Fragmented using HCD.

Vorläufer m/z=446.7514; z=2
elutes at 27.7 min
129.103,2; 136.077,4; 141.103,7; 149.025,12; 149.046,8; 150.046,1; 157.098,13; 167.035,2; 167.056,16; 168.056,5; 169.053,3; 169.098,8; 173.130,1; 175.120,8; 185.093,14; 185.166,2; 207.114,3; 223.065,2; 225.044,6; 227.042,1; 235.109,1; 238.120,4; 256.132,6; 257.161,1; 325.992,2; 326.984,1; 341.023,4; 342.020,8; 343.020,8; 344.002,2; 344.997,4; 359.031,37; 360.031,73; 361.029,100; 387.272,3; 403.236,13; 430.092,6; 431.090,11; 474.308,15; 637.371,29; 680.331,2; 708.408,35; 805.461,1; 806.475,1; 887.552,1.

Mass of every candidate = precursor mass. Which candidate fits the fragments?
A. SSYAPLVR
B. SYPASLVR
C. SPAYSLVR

Answer: C, SPAYSLVR.

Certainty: high
Fragment annotation: 175.120: y1, 387.272: y3, 474.308: y4, 637.371: y5, 708.408: y6, 805.461: y7, 403.236: y7 2+, 185.093: b2, 256.132: b3, 257.161: y2-NH3, 238.120: b3-H2O, 157.098: a2, 136.077: imm Y